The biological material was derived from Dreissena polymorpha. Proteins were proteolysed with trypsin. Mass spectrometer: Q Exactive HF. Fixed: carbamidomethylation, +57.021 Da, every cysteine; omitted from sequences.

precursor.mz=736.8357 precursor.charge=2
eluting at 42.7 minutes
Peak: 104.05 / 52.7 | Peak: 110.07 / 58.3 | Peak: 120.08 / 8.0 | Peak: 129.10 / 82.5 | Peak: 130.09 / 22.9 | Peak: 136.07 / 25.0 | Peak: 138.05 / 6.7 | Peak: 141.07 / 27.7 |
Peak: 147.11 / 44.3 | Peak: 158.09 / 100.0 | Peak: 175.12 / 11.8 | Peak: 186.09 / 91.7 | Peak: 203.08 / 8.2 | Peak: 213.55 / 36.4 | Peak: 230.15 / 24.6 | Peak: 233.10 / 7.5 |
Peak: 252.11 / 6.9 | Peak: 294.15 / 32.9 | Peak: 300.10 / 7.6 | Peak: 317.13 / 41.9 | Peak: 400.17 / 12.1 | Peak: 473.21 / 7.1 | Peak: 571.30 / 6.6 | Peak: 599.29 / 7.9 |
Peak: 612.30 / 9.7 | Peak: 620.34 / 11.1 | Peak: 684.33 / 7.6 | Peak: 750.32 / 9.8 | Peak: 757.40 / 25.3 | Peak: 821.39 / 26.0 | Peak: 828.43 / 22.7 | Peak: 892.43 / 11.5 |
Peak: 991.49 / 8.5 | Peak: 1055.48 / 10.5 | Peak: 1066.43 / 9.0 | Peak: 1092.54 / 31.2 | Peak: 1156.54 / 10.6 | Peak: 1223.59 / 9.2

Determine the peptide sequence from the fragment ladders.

The precursor ion at m/z 736.8357 carries charge 2+, so its neutral mass is 1471.657 Da.

y ladder, starting at 19.018 for water plus a proton, read from the C-terminus:
y1 147.11: +128.09 = K
y2 294.15: +147.04 = M(+15.99)
y 684.33: +390.18 = a gap, left open
y 821.39: +137.06 = H
y 892.43: +71.04 = A
y 1055.48: +163.05 = Y
y 1156.54: +101.06 = T
Gap from the last y ion to MH+: 316.12 = a gap that could be C(+57.02) + R

We read the b series from the N-terminus, starting from a proton (1.007):
b2 186.09: +185.08 = a gap that could be A + N, or G + Q
b3 317.13: +131.04 = M
b 1066.43: +749.30 = a gap, left open
How far from the last b ion to MH+ minus water? 388.22 = a gap, left open

Between the cleavages of b 1066.43 and y 684.33, by the precursor mass: 277.09 = a gap that could be N + Y
Between the cleavages of b 1066.43 and y 294.15, by the precursor mass: 113.09 = L/I

That gives {185.08}MTYAH{277.09}LM[Oxidation]K; these steps do not settle the rest. L is written for L/I.

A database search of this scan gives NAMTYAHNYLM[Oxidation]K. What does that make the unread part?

NA accounts for the 185.08 gap (calc. 185.080).
NY accounts for the 277.09 gap (calc. 277.106).
The whole peptide comes to 1471.659 Da, against 1471.657 measured.

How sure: near certain, 99%
Fragment ions:
a2	158.09
b2	186.09
y1-H2O	129.10
imm H	110.07
imm M	104.05
y1	147.11
b3	317.13
y2	294.15
y9-CH4SO	1092.54
y6	821.39
y6-CH4SO	757.40
imm Y	136.07
y2-CH4SO	230.15
y1-NH3	130.09
b4-H2O	400.17
y7	892.43
y5-CH4SO	620.34
y9	1156.54
y8	1055.48
b9	1066.43
internal AM	203.08
y5	684.33
b3-NH3	300.10
internal MT	233.10
internal TYAH	473.21
internal HN	252.11